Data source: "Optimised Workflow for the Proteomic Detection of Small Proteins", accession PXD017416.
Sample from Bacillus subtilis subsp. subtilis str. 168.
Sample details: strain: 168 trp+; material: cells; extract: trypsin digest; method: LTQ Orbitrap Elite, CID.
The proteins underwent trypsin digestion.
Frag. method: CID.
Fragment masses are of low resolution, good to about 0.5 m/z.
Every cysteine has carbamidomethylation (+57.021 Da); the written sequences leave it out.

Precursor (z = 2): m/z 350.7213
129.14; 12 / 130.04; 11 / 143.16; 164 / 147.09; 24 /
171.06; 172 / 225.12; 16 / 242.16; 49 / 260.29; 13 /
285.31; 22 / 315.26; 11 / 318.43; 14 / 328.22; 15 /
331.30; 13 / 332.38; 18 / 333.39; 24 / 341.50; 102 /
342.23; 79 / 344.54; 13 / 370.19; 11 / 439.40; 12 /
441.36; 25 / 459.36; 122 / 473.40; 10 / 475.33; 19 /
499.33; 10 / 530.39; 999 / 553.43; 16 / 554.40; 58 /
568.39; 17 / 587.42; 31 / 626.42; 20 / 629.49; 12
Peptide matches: {"AVAQALK": "confident"}
PTMs: none
Theoretical neutral mass: 699.4279 Da
Intensity explained: 77%
Backbone bonds with an ion: 3 of 6
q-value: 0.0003
Species: Bacillus subtilis
Measured neutral mass: 699.428 Da
Stretches of unproven order: A1-V2, Q4-L6
Explained peaks:
m/z 530.39: y5
m/z 171.06: b2
m/z 143.16: a2
m/z 459.36: y4
m/z 341.50: parent-H2O^2+
m/z 554.40: b6
m/z 147.09: y1